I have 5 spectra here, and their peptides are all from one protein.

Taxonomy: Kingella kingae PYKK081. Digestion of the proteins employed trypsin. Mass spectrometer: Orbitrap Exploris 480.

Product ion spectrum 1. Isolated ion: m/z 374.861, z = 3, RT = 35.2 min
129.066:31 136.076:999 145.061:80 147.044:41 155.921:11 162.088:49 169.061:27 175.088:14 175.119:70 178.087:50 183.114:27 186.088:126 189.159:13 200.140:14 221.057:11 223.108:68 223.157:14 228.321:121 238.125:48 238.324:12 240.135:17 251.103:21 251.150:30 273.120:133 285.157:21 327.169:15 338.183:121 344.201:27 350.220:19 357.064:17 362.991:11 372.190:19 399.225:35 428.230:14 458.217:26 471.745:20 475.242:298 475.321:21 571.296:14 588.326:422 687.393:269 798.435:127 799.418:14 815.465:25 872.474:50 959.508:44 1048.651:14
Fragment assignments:
136.076 immonium Y
145.061 internal SG
175.119 y1+
186.088 internal GQ
223.108 a2+
223.157 internal LH-CO
238.125 y3++
251.103 b2+
251.150 internal LH
273.120 internal SGQ
285.157 internal GQV
338.183 y2+
344.201 y5++
350.220 internal VLH
372.190 internal SGQV
428.230 y7-NH3++
458.217 y3-NH3+
471.745 y8-NH3++
475.242 y3+
571.296 y4-NH3+
588.326 y4+
687.393 y5+
798.435 y6-NH3+
872.474 y7+
959.508 y8+
Proposed sequence: YSGQVLHYR 0.99

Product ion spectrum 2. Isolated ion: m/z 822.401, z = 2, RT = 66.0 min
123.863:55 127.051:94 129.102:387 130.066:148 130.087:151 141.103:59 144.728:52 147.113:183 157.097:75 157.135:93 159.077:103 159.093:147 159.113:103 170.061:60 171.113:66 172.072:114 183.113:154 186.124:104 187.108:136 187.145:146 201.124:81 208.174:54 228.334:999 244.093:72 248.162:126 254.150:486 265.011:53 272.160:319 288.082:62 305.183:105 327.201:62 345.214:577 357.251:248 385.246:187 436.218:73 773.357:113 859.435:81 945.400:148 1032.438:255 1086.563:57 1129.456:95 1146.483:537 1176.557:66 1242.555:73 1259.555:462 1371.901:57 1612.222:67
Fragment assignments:
129.102 y1-H2O+
130.087 y1-NH3+
147.113 y1+
159.077 internal SA
183.113 b2-H2O+
201.124 b2+
248.162 y2+
254.150 b3-H2O+
272.160 b3+
305.183 y3+
357.251 a4+
385.246 b4+
436.218 y4+
773.357 y7+
945.400 y9+
1032.438 y10+
1129.456 y11-NH3+
1146.483 y11+
1242.555 y12-NH3+
1259.555 y12+
Proposed sequence: LSAIINSGDSSYMGTK 0.99

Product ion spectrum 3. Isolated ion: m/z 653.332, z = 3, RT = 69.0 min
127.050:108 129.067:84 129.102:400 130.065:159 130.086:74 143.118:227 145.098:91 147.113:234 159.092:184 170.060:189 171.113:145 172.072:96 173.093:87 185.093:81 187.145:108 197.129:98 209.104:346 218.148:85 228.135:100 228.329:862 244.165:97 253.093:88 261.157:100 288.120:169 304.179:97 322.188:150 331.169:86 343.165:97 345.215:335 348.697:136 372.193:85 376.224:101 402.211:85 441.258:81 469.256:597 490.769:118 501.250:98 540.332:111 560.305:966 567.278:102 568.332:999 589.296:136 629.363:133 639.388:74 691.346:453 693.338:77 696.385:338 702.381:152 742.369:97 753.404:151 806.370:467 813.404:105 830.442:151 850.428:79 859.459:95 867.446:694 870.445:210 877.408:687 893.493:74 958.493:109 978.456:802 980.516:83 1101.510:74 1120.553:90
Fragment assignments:
129.102 y1-H2O+
130.086 y1-NH3+
145.098 internal TA-CO
147.113 y1+
172.072 internal GN
173.093 internal TA
185.093 internal PS
209.104 b2+
218.148 y2+
228.135 internal VQ
288.120 internal TAD
304.179 b3-H2O+
322.188 b3+
348.697 b6++
376.224 y4+
441.258 a4+
469.256 b4+
490.769 b9++
540.332 a5+
560.305 y6+
568.332 b5+
691.346 y7+
696.385 b6+
753.404 b7+
806.370 y8+
850.428 b8-NH3+
867.446 b8+
877.408 y9+
978.456 y10+
Proposed sequence: HALFVQGNLTADMPSGTAK 0.99
Probably co-isolated: QTGTITSAQLQQLAQENK (3+, m/z 653.68): y2+ 261.157, y5+ 589.296, y6+ 702.381, y7+ 830.442, y8+ 958.493

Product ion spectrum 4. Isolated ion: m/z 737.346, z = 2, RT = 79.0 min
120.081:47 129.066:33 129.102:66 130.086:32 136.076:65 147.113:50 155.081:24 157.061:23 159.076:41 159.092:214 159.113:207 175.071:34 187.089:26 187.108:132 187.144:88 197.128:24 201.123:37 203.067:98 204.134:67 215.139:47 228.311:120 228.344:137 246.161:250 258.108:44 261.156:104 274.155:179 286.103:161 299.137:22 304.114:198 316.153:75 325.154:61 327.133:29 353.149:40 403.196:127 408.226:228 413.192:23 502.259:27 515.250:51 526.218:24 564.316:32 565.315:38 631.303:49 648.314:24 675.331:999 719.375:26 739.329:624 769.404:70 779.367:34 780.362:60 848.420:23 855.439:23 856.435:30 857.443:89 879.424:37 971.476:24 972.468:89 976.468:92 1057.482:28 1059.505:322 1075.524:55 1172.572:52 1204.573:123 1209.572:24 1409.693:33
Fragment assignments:
120.081 immonium F
129.102 y1-H2O+
130.086 y1-NH3+
147.113 y1+
175.071 a2+
187.108 y2-NH3+
203.067 b2+
204.134 y2+
261.156 y3+
286.103 b3-H2O+
304.114 b3+
408.226 y4+
564.316 y6+
855.439 y9+
1057.482 y11+
Proposed sequence: SDTLSDSGFGVFGGK 0.99

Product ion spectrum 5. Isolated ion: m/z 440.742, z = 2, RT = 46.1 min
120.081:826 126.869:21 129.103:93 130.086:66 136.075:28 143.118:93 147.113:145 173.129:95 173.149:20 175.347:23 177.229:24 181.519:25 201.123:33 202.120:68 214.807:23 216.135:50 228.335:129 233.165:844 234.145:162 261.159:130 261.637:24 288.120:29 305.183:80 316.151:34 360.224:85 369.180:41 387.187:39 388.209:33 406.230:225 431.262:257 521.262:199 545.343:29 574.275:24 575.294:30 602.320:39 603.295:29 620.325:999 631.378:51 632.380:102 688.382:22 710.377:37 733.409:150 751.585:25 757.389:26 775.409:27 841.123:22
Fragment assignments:
120.081 immonium F
129.103 y1-H2O+
130.086 y1-NH3+
147.113 y1+
216.135 y2-H2O+
233.165 a2+
234.145 y2+
261.159 b2+
288.120 internal DTA
305.183 y3+
316.151 internal VDT
387.187 internal VDTA
406.230 y4+
521.262 y5+
602.320 y6-H2O+
603.295 y6-NH3+
620.325 y6+
733.409 y7+
Proposed sequence: FIVDTASK 0.99

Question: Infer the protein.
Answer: Transferrin binding protein-like solute binding protein (NCTC10529_01231, A0AAX2J3T2).

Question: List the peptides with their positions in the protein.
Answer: FIVDTASK (118-125), HALFVQGNLTADMPSGTAK (184-202), YSGQVLHYR (203-211), LSAIINSGDSSYMGTK (247-262), SDTLSDSGFGVFGGK (307-321).

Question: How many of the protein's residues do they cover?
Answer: 67 of 325 residues; coverage 21%.